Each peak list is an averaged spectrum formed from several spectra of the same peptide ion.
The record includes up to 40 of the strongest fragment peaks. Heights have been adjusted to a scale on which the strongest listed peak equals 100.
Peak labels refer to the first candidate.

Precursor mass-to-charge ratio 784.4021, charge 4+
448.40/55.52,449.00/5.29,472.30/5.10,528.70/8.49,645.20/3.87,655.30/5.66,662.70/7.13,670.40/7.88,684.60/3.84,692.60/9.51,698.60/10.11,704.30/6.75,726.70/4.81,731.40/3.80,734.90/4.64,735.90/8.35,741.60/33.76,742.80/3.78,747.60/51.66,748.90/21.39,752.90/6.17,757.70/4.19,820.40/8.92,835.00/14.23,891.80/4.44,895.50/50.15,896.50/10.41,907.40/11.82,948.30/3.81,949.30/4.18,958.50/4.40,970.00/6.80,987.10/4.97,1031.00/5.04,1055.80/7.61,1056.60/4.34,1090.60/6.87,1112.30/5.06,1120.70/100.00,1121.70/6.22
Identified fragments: 472.30 y4, 895.50 y8, 448.40 y8++, 528.70 b9++, 692.60 b12++, 735.90 b13++, 835.00 b15++, 1120.70 b20++, 747.60 b20+++, 896.50 y8 M+1
First choice: HILHAINEQPTESVVLNNTEPPNDPLSR
Certainty: fairly high
Formula: C135H216N40O46 | Calculated monoisotopic mass: 3133.5792 Da | Protein's organism: Schizosaccharomyces pombe | Residues whose order the peaks leave open: H1-Q9, P10-E12, L16-E20, P21-D24, P25-R28

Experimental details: Source species: Schizosaccharomyces pombe. Note that fragmentation was by CID. Fragments were measured at unit resolution, so match them within 0.5 m/z.